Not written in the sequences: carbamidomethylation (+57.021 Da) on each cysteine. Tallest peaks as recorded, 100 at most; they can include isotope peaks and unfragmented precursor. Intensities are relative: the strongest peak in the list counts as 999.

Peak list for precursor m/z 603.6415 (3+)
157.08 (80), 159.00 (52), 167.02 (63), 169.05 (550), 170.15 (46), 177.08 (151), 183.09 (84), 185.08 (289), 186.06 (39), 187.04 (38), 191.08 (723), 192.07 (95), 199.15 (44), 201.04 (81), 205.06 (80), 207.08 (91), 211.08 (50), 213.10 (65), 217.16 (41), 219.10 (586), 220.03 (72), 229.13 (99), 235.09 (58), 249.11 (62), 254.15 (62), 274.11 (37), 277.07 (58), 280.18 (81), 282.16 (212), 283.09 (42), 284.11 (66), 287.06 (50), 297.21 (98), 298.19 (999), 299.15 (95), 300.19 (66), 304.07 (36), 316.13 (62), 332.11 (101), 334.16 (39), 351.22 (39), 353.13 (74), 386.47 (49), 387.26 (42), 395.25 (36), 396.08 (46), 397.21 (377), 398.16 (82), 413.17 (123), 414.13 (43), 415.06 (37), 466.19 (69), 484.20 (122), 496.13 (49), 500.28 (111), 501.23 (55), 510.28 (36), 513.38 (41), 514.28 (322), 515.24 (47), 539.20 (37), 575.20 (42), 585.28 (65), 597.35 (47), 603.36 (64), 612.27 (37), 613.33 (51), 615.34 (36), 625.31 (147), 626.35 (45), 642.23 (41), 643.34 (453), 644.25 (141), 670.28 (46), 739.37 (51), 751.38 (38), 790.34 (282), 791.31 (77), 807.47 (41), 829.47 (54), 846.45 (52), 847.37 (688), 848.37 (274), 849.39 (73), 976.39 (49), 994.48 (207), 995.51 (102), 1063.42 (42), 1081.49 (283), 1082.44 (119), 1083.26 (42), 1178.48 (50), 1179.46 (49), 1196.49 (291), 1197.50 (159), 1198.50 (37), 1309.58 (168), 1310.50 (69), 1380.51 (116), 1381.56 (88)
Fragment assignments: y1 (185.08); a2 (191.08); b2-H2O (201.04); y3^2 (207.08); b2 (219.10); y2-H2O (280.18); y2 (298.19); a3 (304.07); b3 (332.11); y3-H2O (395.25); y3 (413.17); y3 isotope (414.13); b5 (500.28); b10^2 (510.28); y4 (514.28); y4 isotope (515.24); b6 (613.33); y5-H2O (625.31); y5 (643.34); y5 isotope (644.25); y13^2 (739.37); y6 (790.34); y6 isotope (791.31); y7-H2O (829.47); y7 (847.37); y7 isotope (848.37); y8-H2O (976.39); y8 (994.48); y8 isotope (995.51); y9 (1081.49); y9 isotope (1082.44); y10-H2O (1178.48); y10 (1196.49); y10 isotope (1197.50); y11 (1309.58); y11 isotope (1310.50); y12 (1380.51); y12 isotope (1381.56)
Match: AFIPAIDSFGFETDLR(+10.01) (0.99)
Chemical formula: C78[13C]6H123N15[15N]4O25
Theoretical neutral mass: 1807.9020 Da
Error: +0.4 ppm
Intensity explained: 63%
Backbone bonds with an ion: 14 of 15
Protein match: 116 kDa U5 small nuclear ribonucleoprotein component (EFTUD2, Q15029)
Measured neutral mass: 1807.903 Da
Stretches of unproven order: A1-F2

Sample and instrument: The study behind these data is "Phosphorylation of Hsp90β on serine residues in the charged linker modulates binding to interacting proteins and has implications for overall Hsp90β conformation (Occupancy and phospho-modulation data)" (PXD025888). The origin of the sample is Homo sapiens. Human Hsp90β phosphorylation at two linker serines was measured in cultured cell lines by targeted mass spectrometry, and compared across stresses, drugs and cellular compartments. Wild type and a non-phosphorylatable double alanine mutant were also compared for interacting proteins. Analysis was carried out on Orbitrap Fusion. Fragment masses are of low resolution, good to about 0.5 m/z.